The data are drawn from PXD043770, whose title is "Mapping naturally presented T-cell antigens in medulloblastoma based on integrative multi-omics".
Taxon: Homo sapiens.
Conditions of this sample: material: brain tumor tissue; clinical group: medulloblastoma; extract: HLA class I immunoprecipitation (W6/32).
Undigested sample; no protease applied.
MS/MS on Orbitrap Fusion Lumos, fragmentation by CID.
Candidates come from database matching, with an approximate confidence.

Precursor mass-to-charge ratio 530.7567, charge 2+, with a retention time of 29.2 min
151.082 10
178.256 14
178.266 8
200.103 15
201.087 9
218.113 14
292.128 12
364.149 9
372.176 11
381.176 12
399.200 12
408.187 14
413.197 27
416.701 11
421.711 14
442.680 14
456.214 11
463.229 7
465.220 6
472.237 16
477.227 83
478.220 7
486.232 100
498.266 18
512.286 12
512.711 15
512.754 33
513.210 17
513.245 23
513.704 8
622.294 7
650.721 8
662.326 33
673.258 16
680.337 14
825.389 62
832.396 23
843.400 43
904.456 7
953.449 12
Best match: EVSQHVYQA
Estimated confidence: very high
Other contenders: none in contention
Elemental formula: C46H69N13O16 | Error: +0.3 ppm | Share of listed intensity explained: 63% | Protein: AP-1 complex subunit beta-1 (AP1B1, Q10567) | Organism: Homo sapiens | Measured neutral mass: 1059.499 Da
Peak annotations:
mz,ion
218.113,y2+
381.176,y3+
832.396,y7+
416.701,y7++
680.337,b6+
843.400,b7+
486.232,b8++
200.103,y2-H2O+
201.087,y2-NH3+
364.149,y3-NH3+
408.187,y7-NH3++
662.326,b6-H2O+
825.389,b7-H2O+
413.197,b7-H2O++
953.449,b8-H2O+
477.227,b8-H2O++
292.128,int(YQ)